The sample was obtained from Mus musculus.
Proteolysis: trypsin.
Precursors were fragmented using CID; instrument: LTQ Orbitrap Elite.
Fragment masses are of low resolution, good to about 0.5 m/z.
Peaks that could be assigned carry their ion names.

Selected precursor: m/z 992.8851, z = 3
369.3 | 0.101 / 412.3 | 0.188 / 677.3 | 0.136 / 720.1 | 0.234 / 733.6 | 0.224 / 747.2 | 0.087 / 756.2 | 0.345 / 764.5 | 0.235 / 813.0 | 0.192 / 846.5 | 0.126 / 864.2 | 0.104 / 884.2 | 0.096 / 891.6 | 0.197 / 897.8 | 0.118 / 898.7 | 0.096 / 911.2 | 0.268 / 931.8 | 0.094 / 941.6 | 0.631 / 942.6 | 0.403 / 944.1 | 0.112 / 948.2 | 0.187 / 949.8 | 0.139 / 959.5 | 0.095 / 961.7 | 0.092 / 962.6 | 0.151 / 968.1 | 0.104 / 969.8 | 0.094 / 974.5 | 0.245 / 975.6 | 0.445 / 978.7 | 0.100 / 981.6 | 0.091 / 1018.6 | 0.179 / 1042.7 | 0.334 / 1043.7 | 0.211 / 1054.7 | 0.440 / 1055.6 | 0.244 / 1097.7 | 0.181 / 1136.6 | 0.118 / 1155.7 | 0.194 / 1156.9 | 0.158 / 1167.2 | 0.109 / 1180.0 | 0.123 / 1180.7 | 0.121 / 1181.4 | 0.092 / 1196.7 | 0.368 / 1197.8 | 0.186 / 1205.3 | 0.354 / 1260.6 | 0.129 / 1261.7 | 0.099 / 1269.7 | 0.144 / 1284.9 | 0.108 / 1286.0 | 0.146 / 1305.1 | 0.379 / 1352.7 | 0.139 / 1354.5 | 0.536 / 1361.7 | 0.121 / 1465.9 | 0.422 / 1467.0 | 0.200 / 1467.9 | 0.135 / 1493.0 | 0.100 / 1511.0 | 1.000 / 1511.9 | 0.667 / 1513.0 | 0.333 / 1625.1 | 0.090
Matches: no confident match